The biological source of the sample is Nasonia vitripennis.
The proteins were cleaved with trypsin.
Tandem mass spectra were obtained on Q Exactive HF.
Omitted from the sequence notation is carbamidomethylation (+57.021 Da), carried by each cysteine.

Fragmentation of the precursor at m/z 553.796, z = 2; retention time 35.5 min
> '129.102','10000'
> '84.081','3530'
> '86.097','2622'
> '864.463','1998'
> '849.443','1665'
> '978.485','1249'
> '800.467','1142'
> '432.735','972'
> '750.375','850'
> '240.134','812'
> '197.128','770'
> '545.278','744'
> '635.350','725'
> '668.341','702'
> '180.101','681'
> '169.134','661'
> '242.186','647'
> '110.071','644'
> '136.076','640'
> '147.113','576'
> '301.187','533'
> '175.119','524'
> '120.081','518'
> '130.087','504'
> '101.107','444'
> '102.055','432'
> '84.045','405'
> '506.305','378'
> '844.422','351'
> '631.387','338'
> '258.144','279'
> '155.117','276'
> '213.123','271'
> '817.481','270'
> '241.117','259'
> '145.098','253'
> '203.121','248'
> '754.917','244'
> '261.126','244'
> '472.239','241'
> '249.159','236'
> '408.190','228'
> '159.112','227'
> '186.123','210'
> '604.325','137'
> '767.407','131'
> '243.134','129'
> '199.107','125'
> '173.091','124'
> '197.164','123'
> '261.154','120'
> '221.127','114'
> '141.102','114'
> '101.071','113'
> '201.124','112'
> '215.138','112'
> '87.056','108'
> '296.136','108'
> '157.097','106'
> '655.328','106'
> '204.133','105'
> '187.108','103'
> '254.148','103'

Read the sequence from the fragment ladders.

The precursor, m/z 553.796 with charge state 2+, has neutral mass 1105.577 Da.

Here is the y series, read from the C-terminus and starting from water plus a proton (19.018):
y1 175.119: +156.101 = R
y ion 506.305: +331.186 = an unassigned stretch
y ion 635.350: +129.045 = E
y ion 750.375: +115.025 = D
y ion 849.443: +99.068 = V
y ion 978.485: +129.042 = E
Subtracting the last y ion from MH+: 128.10 = K

b-ion ladder, read starting at the N-terminus, from a single proton (1.007):
b2 258.144: +257.137 = possibly E + K, or R + T
b4 472.239: +214.095 = possibly D + V

Sequence with mass gaps: KEVDE[331.186 Da]R.

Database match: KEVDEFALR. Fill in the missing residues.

FAL weighs 331.190, for the gap of 331.186.
Whole peptide: calculated 1105.577 Da, measured 1105.577.

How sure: 0.99
Peak identities:
175.119,y1
506.305,y4
635.350,y5
750.375,y6
849.443,y7
978.485,y8
258.144,b2
472.239,b4
240.134,b2-H2O
241.117,b2-NH3
101.107,a1
545.278,p-NH3++
84.045,imm E-H2O
84.081,imm K-NH3
86.097,imm L/I
102.055,imm E
120.081,imm F
Likely also present: IKPVLFM[Oxidation]NK/2 at m/z 553.33, with y1 147.113, b2 242.186, y2 261.154, y3 408.190, y5 668.341, y6 767.407, y7 864.463